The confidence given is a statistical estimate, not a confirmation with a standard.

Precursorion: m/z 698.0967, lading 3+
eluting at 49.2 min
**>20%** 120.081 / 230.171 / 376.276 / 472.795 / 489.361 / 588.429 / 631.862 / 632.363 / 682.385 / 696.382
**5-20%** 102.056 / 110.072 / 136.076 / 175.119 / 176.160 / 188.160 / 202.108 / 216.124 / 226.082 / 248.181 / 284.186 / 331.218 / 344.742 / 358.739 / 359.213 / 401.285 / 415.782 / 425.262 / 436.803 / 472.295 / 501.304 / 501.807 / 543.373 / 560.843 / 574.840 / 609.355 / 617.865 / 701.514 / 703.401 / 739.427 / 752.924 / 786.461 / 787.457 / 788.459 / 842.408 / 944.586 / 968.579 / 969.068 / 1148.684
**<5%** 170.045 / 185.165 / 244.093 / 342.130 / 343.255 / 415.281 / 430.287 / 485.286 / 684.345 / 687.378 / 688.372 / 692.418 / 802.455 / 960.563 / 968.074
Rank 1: (tmt)-EK(tmt)LDGFNELVIK(tmt) (99%)
PTMs: a TMT 6/10/11-plex tag on the N-terminus, a TMT 6/10/11-plex tag on K2 and a TMT 6/10/11-plex tag on K12; Theoretical neutral mass: 2091.2548 Da; Precursor error: +6.4 ppm; Bond coverage: 11 of 11; Protein match: Pericentrin (Pcnt, P48725); Stretches of unproven order: none
Annotated peaks: y1 at 376.276, y2 at 489.361, y3 at 588.429, y4 at 701.514, y5²⁺ at 415.782, y9²⁺ at 632.363, b1 at 359.213, b2²⁺ at 358.739, b3²⁺ at 415.281, b4 at 944.586, b4²⁺ at 472.795, b5²⁺ at 501.304, b6²⁺ at 574.840, b7²⁺ at 631.862, b8²⁺ at 696.382, b9²⁺ at 752.924, b10²⁺ at 802.455, b8-H2O²⁺ at 687.378, a1 at 331.218, precursor-NH3³⁺ at 692.418, internal NE-H2O at 226.082, internal NE at 244.093, imm. E at 102.056, imm. F at 120.081, intact tag at 230.171, b5²⁺ isotope at 501.807

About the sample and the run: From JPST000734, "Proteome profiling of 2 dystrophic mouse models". Material from Mus musculus was analysed. Cleaved with trypsin. Instrument used: Q Exactive. Fragmentation used: HCD.